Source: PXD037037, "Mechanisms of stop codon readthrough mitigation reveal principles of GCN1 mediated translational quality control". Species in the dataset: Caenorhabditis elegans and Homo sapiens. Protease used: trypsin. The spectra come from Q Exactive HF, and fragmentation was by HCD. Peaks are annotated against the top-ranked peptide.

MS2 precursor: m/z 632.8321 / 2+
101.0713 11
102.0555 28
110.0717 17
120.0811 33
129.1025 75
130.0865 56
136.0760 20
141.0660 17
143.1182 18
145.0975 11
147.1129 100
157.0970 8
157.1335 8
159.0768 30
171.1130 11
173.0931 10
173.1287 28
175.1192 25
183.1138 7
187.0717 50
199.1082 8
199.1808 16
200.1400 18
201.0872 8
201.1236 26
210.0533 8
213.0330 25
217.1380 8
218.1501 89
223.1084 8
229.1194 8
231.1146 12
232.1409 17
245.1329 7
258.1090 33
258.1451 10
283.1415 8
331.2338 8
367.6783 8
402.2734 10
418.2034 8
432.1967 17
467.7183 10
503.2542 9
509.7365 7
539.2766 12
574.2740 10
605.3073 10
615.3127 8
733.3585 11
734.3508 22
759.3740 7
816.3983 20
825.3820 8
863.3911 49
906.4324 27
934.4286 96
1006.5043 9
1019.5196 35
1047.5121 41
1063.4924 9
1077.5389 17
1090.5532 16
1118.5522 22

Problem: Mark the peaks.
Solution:
147.11  y1
218.15  y2
331.23  y3
402.27  y4
605.31  b5
734.35  b6
367.68  b6^2
863.39  b7
432.20  b7^2
934.43  b8
467.72  b8^2
1047.51  b9
1118.55  b10
129.10  y1-H2O
130.09  y1-NH3
200.14  y2-H2O
201.12  y2-NH3
906.43  a8
1019.52  a9
1090.55  a10
173.09  internal EA-CO
201.09  internal EA
102.06  imm E
136.08  imm Y

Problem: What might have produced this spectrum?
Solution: ARDVYEEAIAK, probability 98%

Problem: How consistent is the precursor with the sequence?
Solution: theoretical_mz=632.8302; error=+2.9 ppm.